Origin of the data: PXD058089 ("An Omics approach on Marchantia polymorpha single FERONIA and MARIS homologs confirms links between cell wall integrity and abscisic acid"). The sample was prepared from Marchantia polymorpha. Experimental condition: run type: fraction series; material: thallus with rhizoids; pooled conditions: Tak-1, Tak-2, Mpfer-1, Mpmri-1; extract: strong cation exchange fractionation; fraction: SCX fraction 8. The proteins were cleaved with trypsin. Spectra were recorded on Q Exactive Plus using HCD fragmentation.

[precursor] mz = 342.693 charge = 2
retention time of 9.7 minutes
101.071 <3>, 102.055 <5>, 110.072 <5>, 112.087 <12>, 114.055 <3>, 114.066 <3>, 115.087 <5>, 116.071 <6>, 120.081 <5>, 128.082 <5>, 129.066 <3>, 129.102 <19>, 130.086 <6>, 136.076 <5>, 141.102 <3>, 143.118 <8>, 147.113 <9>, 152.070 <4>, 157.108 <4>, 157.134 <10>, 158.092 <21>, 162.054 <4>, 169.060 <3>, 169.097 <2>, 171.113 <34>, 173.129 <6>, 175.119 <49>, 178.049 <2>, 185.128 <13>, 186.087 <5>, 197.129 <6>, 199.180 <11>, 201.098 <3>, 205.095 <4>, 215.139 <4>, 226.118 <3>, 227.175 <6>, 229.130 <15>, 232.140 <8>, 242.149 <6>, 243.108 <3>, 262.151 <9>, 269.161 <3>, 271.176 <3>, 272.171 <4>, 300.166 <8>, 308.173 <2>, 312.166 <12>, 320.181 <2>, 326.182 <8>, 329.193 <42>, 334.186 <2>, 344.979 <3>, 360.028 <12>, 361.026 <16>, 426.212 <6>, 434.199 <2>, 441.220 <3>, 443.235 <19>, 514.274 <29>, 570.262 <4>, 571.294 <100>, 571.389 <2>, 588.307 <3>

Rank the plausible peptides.
  LGANPGR (99%)

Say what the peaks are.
{"internal GA-CO": 101.071, "imm(R-NH3)": 112.087, "internal GA": 129.066, "a2+": 143.118, "y1-H2O+": 157.108, "y1-NH3+": 158.092, "b2+": 171.113, "y1+": 175.119, "internal AN": 186.087, "y2+": 232.140, "b3+": 242.149, "internal GAN": 243.108, "y3-NH3+": 312.166, "y3+": 329.193, "y4-NH3+": 426.212, "y4+": 443.235, "y5+": 514.274, "y6+": 571.294}

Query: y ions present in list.
y1, y2, y3, y4, y5 and y6.

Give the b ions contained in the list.
b2 and b3.

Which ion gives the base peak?
m/z 571.294 is due to y6+, that is, the last 6 residues (GANPGR), charge 1+.

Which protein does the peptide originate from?
Haloacid dehalogenase-like hydrolase domain-containing protein (AXG93_3218s1170, A0A176WJB6), residues 276 to 282 (shared; other genes: 1).